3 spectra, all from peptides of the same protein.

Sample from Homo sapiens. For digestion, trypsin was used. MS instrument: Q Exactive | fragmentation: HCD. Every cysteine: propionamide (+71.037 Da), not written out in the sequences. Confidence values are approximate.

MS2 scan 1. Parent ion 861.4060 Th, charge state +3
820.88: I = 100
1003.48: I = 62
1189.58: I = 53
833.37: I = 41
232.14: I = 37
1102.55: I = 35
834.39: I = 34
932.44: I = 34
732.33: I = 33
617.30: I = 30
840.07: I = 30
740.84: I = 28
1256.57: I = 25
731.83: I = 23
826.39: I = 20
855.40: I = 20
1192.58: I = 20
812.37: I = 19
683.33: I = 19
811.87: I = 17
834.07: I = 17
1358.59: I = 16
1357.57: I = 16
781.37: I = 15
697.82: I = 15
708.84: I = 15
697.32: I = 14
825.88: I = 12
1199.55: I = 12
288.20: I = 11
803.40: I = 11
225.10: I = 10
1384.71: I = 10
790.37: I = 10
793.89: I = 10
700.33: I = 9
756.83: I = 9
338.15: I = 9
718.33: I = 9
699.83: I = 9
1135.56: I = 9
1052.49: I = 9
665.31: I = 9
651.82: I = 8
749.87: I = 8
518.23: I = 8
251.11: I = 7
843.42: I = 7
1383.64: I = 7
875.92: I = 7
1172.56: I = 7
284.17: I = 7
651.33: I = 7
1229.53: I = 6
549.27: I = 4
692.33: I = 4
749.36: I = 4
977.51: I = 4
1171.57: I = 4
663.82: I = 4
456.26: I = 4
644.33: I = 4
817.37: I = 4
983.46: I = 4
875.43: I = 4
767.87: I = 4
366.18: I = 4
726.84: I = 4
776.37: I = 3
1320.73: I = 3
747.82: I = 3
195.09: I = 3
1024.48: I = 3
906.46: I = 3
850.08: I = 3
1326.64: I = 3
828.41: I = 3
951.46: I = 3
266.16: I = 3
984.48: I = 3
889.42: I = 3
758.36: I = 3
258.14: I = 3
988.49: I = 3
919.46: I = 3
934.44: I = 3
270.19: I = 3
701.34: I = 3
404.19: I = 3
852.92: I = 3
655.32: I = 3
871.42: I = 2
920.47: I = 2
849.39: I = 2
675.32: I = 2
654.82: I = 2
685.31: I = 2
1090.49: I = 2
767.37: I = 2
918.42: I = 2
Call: LRGEQM[+15.9949]ASYFGHSVAVTDVNGDGR - very high, 99%
Matched peaks: [(232.14, "y2"), (404.19, "y4"), (518.23, "y5"), (617.30, "y6"), (732.33, "y7"), (833.37, "y8"), (932.44, "y9"), (1003.48, "y10"), (1102.55, "y11"), (1189.58, "y12"), (1326.64, "y13"), (663.82, "y13++"), (1383.64, "y14"), (692.33, "y14++"), (270.19, "b2"), (456.26, "b4"), (366.18, "b6++"), (889.42, "b8"), (1052.49, "b9"), (1199.55, "b10"), (1256.57, "b11"), (697.32, "b12++"), (740.84, "b13++"), (790.37, "b14++"), (825.88, "b15++"), (875.43, "b16++"), (983.46, "b18++"), (1171.57, "y12-H2O"), (1172.56, "y12-NH3"), (654.82, "y13-H2O++"), (683.33, "y14-H2O++"), (871.42, "b8-H2O"), (1192.58, "b11-CH4SO"), (731.83, "b13-H2O++"), (781.37, "b14-H2O++"), (817.37, "b15-NH3++"), (1024.48, "b19-NH3++"), (840.07, "precursor-CH4SO+++"), (855.40, "precursor-H2O+++"), (195.09, "int(GH)"), (225.10, "int(HS)"), (258.14, "int(SVA)"), (655.32, "y13-H2O++ M+1"), (697.82, "b12++ M+1"), (826.39, "b15++ M+1"), (875.92, "b16++ M+1")]

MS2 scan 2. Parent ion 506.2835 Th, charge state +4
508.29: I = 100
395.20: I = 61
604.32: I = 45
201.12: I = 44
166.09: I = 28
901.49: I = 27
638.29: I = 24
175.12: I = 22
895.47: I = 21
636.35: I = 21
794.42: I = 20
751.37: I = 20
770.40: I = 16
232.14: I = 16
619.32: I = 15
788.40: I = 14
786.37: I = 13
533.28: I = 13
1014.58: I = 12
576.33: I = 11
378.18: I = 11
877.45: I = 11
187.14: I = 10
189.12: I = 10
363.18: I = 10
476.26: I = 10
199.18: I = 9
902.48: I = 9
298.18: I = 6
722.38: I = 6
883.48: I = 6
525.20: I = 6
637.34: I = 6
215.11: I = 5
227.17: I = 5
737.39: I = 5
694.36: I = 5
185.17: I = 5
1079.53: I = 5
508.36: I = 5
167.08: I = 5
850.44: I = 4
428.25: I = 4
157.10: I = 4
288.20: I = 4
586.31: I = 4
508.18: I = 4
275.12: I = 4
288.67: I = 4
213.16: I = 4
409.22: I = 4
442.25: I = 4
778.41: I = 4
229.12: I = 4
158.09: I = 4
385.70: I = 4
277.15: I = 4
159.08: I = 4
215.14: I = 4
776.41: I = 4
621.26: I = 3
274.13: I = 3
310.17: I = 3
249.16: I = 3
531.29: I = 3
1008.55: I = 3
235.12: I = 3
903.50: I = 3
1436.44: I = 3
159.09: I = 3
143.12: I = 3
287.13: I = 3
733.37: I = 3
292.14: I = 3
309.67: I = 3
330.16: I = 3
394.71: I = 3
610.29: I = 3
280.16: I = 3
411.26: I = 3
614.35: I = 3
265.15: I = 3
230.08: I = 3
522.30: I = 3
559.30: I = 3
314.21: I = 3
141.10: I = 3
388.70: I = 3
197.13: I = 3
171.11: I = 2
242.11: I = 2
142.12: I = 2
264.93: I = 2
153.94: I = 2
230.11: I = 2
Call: GPHALGAPSLLLTGTQLYGR - very high, 99%
Matched peaks: [(175.12, "y1"), (232.14, "y2"), (395.20, "y3"), (508.29, "y4"), (636.35, "y5"), (737.39, "y6"), (794.42, "y7"), (895.47, "y8"), (1008.55, "y9"), (292.14, "b3"), (363.18, "b4"), (476.26, "b5"), (533.28, "b6"), (604.32, "b7"), (788.40, "b9"), (394.71, "b9++"), (901.49, "b10"), (1014.58, "b11"), (158.09, "y1-NH3"), (215.11, "y2-NH3"), (378.18, "y3-NH3"), (619.32, "y5-NH3"), (776.41, "y7-H2O"), (388.70, "y7-H2O++"), (877.45, "y8-H2O"), (274.13, "b3-H2O"), (586.31, "b7-H2O"), (770.40, "b9-H2O"), (385.70, "b9-H2O++"), (883.48, "b10-H2O"), (442.25, "b10-H2O++"), (576.33, "a7"), (143.12, "int(LG-CO)"), (159.08, "int(TG)"), (171.11, "int(LG)"), (187.14, "int(LT-CO)"), (197.13, "int(LT-H2O)"), (199.18, "int(LL-CO)"), (201.12, "int(SL)"), (215.14, "int(LT)"), (227.17, "int(LL)"), (230.11, "int(TQ)"), (235.12, "int(PH)"), (249.16, "int(LY-CO)"), (277.15, "int(LY)"), (280.16, "int(PSL-H2O)"), (287.13, "int(GTQ)"), (298.18, "int(PSL)"), (314.21, "int(SLL)"), (411.26, "int(PSLL)")]

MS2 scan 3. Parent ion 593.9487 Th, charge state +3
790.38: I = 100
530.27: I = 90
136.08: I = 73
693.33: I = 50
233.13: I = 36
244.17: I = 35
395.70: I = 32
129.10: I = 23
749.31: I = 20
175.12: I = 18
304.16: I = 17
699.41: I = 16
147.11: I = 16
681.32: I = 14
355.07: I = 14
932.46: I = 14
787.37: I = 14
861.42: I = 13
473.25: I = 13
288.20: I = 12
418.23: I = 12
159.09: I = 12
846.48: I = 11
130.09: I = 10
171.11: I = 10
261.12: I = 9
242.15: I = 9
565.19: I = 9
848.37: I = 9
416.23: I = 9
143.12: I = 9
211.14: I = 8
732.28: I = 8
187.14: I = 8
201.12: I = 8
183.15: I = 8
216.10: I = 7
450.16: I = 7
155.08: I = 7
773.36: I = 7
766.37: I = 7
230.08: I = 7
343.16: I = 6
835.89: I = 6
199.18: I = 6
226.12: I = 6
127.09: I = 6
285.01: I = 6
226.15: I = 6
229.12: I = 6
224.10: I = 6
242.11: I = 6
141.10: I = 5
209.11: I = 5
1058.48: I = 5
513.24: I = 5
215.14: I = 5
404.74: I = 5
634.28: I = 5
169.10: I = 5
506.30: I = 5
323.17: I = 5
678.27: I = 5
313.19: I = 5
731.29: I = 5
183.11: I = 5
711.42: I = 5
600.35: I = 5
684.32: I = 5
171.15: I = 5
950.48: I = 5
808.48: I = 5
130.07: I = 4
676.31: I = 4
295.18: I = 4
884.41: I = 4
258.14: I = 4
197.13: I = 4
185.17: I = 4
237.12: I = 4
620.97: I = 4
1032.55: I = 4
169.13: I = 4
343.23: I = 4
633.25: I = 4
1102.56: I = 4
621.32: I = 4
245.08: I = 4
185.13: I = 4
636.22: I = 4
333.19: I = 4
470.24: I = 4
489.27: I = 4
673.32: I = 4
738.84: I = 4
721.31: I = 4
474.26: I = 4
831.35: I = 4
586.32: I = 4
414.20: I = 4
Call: DGYNDIAVAAPYGGPSGR - very high, 99%
Matched peaks: [(175.12, "y1"), (416.23, "y4"), (473.25, "y5"), (237.12, "y5++"), (530.27, "y6"), (693.33, "y7"), (790.38, "y8"), (395.70, "y8++"), (861.42, "y9"), (932.46, "y10"), (1102.56, "y12"), (450.16, "b4"), (565.19, "b5"), (678.27, "b6"), (749.31, "b7"), (848.37, "b8"), (513.24, "y6-NH3"), (676.31, "y7-NH3"), (773.36, "y8-NH3"), (731.29, "b7-H2O"), (732.28, "b7-NH3"), (831.35, "b8-NH3"), (141.10, "int(AP-CO)"), (143.12, "int(AV-CO)"), (169.10, "int(AP)"), (171.11, "int(AV)"), (185.13, "int(IA)"), (201.12, "int(DI-CO)"), (229.12, "int(DI)"), (230.08, "int(ND)"), (233.13, "int(PY-CO)"), (242.15, "int(AVA)"), (261.12, "int(PY)"), (313.19, "int(AVAA)"), (343.16, "int(NDI)"), (414.20, "int(NDIA)"), (136.08, "imm(Y)")]
Probable second peptide in the scan: GPSVFPLAPSSK (2+, m/z 593.83): y1 147.11, b2 155.08, b3 242.11, y4 418.23, y5 489.27, y7 699.41, y8 846.48

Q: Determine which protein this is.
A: Integrin alpha-IIb (ITGA2B, P08514).

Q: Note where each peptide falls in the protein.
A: LRGEQMASYFGHSVAVTDVNGDGR (311-334), GPHALGAPSLLLTGTQLYGR (367-386), DGYNDIAVAAPYGGPSGR (400-417).

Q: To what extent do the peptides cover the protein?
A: 62 of 1039 residues (6%).